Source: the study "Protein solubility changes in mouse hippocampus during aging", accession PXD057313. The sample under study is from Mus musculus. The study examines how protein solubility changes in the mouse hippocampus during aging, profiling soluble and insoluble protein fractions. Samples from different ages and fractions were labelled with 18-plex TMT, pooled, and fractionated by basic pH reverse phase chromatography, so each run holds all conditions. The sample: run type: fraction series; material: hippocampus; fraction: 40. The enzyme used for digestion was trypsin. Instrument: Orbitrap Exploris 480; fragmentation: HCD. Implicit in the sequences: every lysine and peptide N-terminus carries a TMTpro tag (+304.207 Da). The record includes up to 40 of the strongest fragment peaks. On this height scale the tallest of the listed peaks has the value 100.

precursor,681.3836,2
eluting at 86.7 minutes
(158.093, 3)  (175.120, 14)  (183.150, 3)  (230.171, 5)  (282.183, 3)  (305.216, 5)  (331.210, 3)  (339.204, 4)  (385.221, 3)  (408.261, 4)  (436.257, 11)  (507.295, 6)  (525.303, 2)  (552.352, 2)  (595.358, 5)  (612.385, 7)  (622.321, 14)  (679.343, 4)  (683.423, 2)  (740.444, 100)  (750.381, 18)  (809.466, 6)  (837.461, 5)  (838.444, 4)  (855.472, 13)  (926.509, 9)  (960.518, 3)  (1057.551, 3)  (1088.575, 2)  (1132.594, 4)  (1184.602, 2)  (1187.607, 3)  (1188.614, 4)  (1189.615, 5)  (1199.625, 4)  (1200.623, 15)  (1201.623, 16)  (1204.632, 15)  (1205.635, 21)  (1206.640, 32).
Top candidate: MADGAPLAGVR
Est. probability: 99%
Could also be: none found
Calculated monoisotopic mass: 1360.7458 Da | Backbone bonds with an ion: 9 of 10 | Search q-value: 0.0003 | From protein: Synaptic vesicle glycoprotein 2A (Sv2a, Q9JIS5) | Residues: 113-123 | Taxon: Mus musculus | Precursor neutral mass: 1360.753 Da
Matched peaks:
y1-17	158.093
y1	175.120
internal-APL	282.183
whole tag	305.216
y3	331.210
internal-GAPL	339.204
y4-17	385.221
a1	408.261
b1	436.257
b2	507.295
y6-17	595.358
y6	612.385
b3	622.321
b4	679.343
y7	683.423
y8	740.444
b5	750.381
y9-18	837.461
y9-17	838.444
y9	855.472
y10	926.509
b7	960.518
b9	1088.575